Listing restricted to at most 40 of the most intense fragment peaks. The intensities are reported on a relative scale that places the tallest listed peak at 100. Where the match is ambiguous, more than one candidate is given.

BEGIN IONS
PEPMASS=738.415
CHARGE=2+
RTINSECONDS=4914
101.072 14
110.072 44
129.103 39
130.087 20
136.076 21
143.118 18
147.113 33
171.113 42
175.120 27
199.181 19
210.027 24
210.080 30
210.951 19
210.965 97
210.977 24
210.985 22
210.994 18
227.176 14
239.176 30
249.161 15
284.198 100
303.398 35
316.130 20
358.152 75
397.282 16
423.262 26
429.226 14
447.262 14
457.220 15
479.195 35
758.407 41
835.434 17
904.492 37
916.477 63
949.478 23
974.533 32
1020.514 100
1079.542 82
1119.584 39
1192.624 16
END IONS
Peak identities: 284.198 = b3, 1079.542 = y9, 916.477 = y8, 171.113 = b2, 758.407 = y6, 129.103 = y1-H2O, 147.113 = y1, 136.076 = imm. Y, 130.087 = y1-NH3, 143.118 = a2, 397.282 = b4, 1192.624 = y10, 101.072 = imm. Q, 447.262 = internal-LLYG
What it could be:
1. GILLYGTPEQKEK (confident, 99%)
PTMs: none
Share of listed intensity explained: 38%
Bond coverage: 6 of 12
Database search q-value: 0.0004
Measured neutral mass: 1474.815 Da

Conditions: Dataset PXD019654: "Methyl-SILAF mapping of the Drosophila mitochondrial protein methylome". organism=Drosophila melanogaster. Protease: trypsin. Frag. method: HCD.